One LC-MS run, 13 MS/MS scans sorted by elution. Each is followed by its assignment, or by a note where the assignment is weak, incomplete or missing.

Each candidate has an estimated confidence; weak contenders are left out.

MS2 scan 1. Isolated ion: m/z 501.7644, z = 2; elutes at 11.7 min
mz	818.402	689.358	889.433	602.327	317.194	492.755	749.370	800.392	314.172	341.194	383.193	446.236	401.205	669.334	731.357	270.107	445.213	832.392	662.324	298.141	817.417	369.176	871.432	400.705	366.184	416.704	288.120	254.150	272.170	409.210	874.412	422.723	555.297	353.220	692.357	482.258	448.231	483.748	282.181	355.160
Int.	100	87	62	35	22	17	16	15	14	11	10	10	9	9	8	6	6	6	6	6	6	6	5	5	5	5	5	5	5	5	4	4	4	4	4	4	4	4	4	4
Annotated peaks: y8 = 818.402, y7 = 689.358, y9 = 889.433, y6 = 602.327, y3 = 317.194, precursor-H2O(2+) = 492.755, y8-H2O = 800.392, b3 = 314.172, b4-H2O = 383.193, y4 = 446.236, b4 = 401.205, int AES-H2O = 270.107, y9-H2O = 871.432, int AES = 288.120, b5-H2O = 482.258
Peptide candidates:
1. LAESVGEAAR, firm
Mods: none; Calculated monoisotopic mass: 1001.5142 Da; Mass error: +0.1 ppm; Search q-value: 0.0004

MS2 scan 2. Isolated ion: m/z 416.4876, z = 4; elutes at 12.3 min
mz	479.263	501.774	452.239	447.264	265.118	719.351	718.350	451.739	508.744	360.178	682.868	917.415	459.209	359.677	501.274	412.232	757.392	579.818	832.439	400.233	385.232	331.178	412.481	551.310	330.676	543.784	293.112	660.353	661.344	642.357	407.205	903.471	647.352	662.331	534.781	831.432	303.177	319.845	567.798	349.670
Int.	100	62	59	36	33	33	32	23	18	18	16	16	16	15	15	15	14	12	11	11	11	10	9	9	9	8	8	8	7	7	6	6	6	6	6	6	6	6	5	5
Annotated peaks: b9-NH3(2+) = 451.739, y12(2+) = 682.868, precursor-NH3(4+) = 412.232, precursor-NH3(4+) isotope = 412.481, y11(2+) = 647.352, y2 = 303.177
Peptide candidates:
1. KAVADSPHLEALKQR, tentative

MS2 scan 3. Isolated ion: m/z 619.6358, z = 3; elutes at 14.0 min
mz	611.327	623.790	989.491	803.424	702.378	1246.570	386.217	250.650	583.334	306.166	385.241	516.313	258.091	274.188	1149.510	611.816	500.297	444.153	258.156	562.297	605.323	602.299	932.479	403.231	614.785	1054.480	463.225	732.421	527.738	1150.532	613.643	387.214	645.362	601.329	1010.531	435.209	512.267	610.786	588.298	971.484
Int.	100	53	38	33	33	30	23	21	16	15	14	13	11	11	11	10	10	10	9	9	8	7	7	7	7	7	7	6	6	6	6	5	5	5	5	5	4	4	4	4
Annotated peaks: b5 = 611.327, y11(2+) = 623.790, y9 = 989.491, y7 = 803.424, y6 = 702.378, y11 = 1246.570, b3 = 386.217, a5 = 583.334, b5(2+) = 306.166, y4 = 516.313, int PC[+57.0215] = 258.091, y2 = 274.188, y10 = 1149.510, int PC[+57.0215]GE = 444.153, b2 = 258.156, y8 = 932.479, y3 = 403.231, y11-H2O(2+) = 614.785, b9 = 1054.480, b8(2+) = 463.225, b9(2+) = 527.738, precursor-H2O(3+) = 613.643, y5 = 645.362, y9-H2O = 971.484
Peptide candidates:
1. TRQPQPC[+57.0215]GETGEIEVR, firm
Mods: carbamidomethylation on C7; Calculated monoisotopic mass: 1855.8847 Da; Mass error: +0.5 ppm; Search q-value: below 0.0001

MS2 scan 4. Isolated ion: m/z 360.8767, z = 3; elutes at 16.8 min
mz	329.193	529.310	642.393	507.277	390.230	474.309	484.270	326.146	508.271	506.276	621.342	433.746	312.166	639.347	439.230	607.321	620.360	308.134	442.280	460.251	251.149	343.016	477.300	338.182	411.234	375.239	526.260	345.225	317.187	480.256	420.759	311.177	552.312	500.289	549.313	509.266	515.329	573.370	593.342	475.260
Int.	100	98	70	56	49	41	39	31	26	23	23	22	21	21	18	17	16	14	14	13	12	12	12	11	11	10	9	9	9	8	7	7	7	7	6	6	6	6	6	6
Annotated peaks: y3 = 329.193, y5 = 529.310, y6 = 642.393, y7(2+) = 390.230, y9(2+) = 484.270, int TSH = 326.146, b6-H2O = 621.342, y8(2+) = 433.746, y3-NH3 = 312.166, b6 = 639.347, b4 = 439.230, int TSH-H2O = 308.134, y4 = 442.280, int HI = 251.149, int SHI = 338.182, a4 = 411.234, b5 = 552.312, y9-H2O(2+) = 475.260
Peptide candidates:
1. LTSHISIPGR, firm
Mods: none; Calculated monoisotopic mass: 1079.6087 Da; Mass error: -0.4 ppm; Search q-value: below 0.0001

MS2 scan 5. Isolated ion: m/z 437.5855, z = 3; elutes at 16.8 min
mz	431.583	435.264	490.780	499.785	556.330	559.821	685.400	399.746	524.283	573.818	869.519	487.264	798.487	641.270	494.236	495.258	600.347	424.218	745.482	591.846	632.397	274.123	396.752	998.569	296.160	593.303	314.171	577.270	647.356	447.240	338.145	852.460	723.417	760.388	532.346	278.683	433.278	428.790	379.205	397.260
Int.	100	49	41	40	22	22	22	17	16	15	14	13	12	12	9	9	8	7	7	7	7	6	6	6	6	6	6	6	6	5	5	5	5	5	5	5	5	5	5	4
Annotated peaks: precursor-H2O(3+) = 431.583, y8(2+) = 435.264, y9-H2O(2+) = 490.780, y9(2+) = 499.785, y10(2+) = 556.330, y6 = 685.400, y7(2+) = 399.746, b10-H2O(2+) = 524.283, b11-H2O(2+) = 573.818, y8 = 869.519, y7 = 798.487, b5-H2O = 495.258, b4-H2O = 424.218, y11(2+) = 591.846, y9 = 998.569, b3-NH3 = 296.160, int ALE = 314.171, y5(2+) = 278.683
Peptide candidates:
1. QALEALERPGVK, firm
Mods: none; Calculated monoisotopic mass: 1309.7354 Da; Mass error: -0.6 ppm; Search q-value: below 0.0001

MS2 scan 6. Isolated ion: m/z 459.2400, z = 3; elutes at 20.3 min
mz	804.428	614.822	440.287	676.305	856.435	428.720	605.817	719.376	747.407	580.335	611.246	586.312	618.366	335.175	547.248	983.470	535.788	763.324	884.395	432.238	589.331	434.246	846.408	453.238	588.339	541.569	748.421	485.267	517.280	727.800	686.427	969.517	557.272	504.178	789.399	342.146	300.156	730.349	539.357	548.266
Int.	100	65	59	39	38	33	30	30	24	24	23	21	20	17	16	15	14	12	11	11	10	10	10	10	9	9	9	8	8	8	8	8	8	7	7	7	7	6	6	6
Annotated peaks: y11(2+) = 614.822, y7 = 856.435, y7(2+) = 428.720, y11-H2O(2+) = 605.817, y6 = 719.376, y10(2+) = 586.312, y9(2+) = 535.788, precursor-H2O(3+) = 453.238, y5 = 588.339, y8(2+) = 485.267, y8 = 969.517
Peptide candidates:
1. FGTTIHMENVVK, firm
Mods: none; Calculated monoisotopic mass: 1374.6966 Da; Mass error: +1.2 ppm; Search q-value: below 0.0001
Likely interfering peptide: IGEALVGMK (2+, m/z 459.26): b3 = 300.156, y3 = 335.175, y4 = 434.246, y6 = 618.366, y7 = 747.407, y8 = 804.428

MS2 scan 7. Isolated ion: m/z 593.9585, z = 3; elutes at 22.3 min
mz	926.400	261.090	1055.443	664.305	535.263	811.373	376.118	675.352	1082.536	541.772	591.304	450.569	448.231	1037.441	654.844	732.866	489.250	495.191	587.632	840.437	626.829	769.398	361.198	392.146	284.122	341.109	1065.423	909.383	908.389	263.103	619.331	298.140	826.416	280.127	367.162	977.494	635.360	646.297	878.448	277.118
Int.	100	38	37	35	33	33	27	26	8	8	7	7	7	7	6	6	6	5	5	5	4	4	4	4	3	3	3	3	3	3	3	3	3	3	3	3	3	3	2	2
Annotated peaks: y12(2+) = 675.352, y9 = 1082.536, y9(2+) = 541.772, y10(2+) = 591.304, y13(2+) = 732.866, y11(2+) = 626.829, b3-H2O = 298.140, y5 = 635.360, y7 = 878.448
Peptide candidates:
1. ESVDPAVGFQDFQGRK, good
Mods: none; Calculated monoisotopic mass: 1778.8588 Da; Mass error: -2.9 ppm; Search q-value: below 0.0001
Likely interfering peptide: MEDFESSWR (2+, m/z 593.75): b2 = 261.090, y2 = 361.198, b3 = 376.118, y3 = 448.231, y4 = 535.263, y5 = 664.305, y6 = 811.373, y7 = 926.400, y8 = 1055.443

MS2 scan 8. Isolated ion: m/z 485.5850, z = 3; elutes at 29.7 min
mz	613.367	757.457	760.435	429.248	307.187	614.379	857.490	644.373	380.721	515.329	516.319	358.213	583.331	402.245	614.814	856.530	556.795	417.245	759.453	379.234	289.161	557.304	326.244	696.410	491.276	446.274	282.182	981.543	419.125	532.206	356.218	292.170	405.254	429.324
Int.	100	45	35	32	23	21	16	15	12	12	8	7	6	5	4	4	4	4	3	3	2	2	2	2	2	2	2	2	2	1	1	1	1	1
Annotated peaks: y4-NH3 = 429.248, y5 = 583.331, y10(2+) = 556.795, y6 = 696.410, y9(2+) = 491.276, y4 = 446.274, y9 = 981.543, y5(2+) = 292.170, y7(2+) = 405.254
Peptide candidates:
1. GAVDMGDLLHSALR, good
Mods: none; Calculated monoisotopic mass: 1453.7347 Da; Mass error: -1.1 ppm; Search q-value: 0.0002
Likely interfering peptide: LPFPVLER (2+, m/z 485.79): b3 = 358.213, y3 = 417.245, y5 = 613.367, y6 = 760.435, y7 = 857.490

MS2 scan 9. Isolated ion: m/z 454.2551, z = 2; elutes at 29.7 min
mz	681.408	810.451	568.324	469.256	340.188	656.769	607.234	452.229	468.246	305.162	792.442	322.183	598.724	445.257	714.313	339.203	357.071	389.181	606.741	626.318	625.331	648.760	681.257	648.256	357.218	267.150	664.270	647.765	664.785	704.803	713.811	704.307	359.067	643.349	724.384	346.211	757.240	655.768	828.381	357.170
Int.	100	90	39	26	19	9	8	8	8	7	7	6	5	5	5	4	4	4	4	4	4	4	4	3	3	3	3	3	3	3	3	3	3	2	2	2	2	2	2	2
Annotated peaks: y5 = 681.408, y6 = 810.451, y4 = 568.324, y3 = 469.256, b3 = 340.188, y3-NH3 = 452.229, y2-NH3 = 305.162, y6-H2O = 792.442
Peptide candidates:
1. PELVFFR, firm
Mods: none; Calculated monoisotopic mass: 906.4963 Da; Mass error: -0.8 ppm; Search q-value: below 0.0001

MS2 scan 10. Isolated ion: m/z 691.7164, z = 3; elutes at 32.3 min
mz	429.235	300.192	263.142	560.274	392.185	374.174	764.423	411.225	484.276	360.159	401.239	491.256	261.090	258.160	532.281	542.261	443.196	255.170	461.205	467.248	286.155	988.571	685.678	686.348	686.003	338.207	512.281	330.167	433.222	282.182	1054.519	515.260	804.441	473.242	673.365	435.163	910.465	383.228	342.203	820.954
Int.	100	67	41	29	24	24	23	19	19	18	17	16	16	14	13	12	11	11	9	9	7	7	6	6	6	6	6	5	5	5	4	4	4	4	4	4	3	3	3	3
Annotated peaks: y14(2+) = 764.423, a2 = 258.160, b2 = 286.155, y9 = 988.571, b3 = 433.222, y7 = 804.441, y15(2+) = 820.954
Peptide candidates:
1. WVFLPQNTVALDVDTVKK, good
Mods: none; Calculated monoisotopic mass: 2072.1306 Da; Mass error: -1.6 ppm; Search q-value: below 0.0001

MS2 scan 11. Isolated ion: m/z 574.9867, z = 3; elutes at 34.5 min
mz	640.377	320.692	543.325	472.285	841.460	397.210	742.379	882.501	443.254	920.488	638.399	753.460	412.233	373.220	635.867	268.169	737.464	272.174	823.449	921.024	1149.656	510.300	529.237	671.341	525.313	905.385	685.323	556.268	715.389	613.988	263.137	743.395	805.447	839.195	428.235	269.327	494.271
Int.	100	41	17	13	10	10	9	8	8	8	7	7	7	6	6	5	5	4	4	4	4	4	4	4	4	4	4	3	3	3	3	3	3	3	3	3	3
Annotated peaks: y6 = 640.377, y6(2+) = 320.692, y5 = 543.325, y4 = 472.285, b8 = 841.460, int PAVE = 397.210, b7 = 742.379, y8 = 882.501, b4 = 443.254, y7 = 753.460, y3 = 373.220, y2 = 272.174, b8-H2O = 823.449, y11 = 1149.656, b6 = 671.341, y5-H2O = 525.313
Peptide candidates:
1. TVLEMPAVELPAVTPR, firm
Mods: none; Calculated monoisotopic mass: 1721.9386 Da; Mass error: -0.2 ppm; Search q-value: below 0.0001

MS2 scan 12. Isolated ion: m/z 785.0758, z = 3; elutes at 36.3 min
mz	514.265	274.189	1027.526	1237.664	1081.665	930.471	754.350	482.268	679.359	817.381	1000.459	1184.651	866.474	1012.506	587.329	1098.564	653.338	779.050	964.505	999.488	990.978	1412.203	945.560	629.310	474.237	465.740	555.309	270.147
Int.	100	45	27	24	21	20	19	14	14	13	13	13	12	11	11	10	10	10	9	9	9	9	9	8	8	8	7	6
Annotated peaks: y9(2+) = 514.265, y2 = 274.189, y9 = 1027.526, y11 = 1237.664, b8 = 930.471, y9-CH4SO(2+) = 482.268, b7 = 817.381, y8-CH4SO = 866.474, b5 = 587.329, b10-H2O = 1098.564, b9-H2O = 999.488, b4 = 474.237, y8(2+) = 465.740
Peptide candidates:
1. LTC[+57.0215]VIDDISVPLPPM[+15.9949]VTPDVR, good
Mods: carbamidomethylation on C3 and oxidation on M15; Calculated monoisotopic mass: 2352.2069 Da; Mass error: -0.6 ppm; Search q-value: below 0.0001

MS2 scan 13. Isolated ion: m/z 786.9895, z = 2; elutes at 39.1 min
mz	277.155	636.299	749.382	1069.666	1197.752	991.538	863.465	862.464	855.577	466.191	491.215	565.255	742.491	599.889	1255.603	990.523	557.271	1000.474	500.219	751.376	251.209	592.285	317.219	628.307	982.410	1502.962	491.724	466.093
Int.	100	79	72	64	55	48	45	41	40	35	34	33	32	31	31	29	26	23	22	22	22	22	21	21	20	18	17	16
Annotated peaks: b2 = 277.155, y10 = 1069.666, y11 = 1197.752, y8 = 855.577, y7 = 742.491, y3 = 317.219
Peptide candidates:
1. IYVKDVLALLQAVK, good
Mods: none; Calculated monoisotopic mass: 1571.9651 Da; Mass error: -0.4 ppm; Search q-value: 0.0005

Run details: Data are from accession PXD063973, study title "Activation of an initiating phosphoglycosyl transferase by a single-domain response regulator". The sample material stems from Myxococcus xanthus DK 1622. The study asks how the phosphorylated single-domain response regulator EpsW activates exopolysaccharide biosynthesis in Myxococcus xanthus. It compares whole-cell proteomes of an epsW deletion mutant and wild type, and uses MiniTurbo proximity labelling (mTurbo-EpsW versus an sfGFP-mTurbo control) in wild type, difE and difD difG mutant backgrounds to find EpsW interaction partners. The sample: strain: DK1622 background; material: cells. The peptides result from digestion with trypsin. Acquisition details: instrument Orbitrap Exploris 480, fragmentation HCD.